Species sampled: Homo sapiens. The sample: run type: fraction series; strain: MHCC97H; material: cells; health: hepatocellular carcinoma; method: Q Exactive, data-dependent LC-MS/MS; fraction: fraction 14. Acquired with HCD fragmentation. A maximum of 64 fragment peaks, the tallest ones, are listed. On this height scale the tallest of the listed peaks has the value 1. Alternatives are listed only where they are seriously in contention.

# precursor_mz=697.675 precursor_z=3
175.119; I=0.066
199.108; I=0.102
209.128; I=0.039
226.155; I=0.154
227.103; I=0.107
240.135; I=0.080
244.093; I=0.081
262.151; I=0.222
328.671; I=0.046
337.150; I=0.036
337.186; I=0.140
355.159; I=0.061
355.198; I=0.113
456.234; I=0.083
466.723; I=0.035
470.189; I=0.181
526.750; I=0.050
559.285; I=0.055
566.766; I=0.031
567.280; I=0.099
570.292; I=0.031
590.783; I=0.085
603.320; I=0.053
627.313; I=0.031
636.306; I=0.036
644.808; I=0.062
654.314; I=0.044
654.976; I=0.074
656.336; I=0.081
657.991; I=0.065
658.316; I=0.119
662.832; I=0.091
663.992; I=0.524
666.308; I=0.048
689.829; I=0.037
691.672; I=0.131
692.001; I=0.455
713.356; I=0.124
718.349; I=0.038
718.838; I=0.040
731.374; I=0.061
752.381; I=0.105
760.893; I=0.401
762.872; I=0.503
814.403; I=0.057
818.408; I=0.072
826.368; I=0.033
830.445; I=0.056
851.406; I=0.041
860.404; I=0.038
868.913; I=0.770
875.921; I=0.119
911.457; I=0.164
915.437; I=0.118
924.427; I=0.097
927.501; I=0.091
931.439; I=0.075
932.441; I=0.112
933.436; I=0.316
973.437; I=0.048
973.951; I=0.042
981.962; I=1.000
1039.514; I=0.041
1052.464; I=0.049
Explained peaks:
175.119,y1
262.151,y2
559.285,y5
656.336,y6
328.671,y6²⁺
713.356,y7
814.403,y8
911.457,y9
456.234,y9²⁺
1039.514,y10
762.872,y14²⁺
868.913,y16²⁺
933.436,y17²⁺
981.962,y18²⁺
654.976,y18³⁺
226.155,b2
355.198,b3
567.280,b5
526.750,b9²⁺
590.783,b10²⁺
689.829,b12²⁺
718.349,b13²⁺
915.437,b17²⁺
718.838,y13-NH3²⁺
860.404,y16-NH3²⁺
924.427,y17-H2O²⁺
209.128,b2-NH3
337.186,b3-H2O
691.672,precursor-H2O³⁺
692.001,precursor-NH3³⁺
199.108,internal PT
227.103,internal PE
337.150,internal EQP-H2O
355.159,internal EQP
Likeliest peptide: KPEPDAREEQPTGPPAESR
Chance of being right: 99%
Modifications: none; Chemical formula: C87H139N27O33; Cleavages seen: 12 of 18; Precursor neutral mass: 2090.003 Da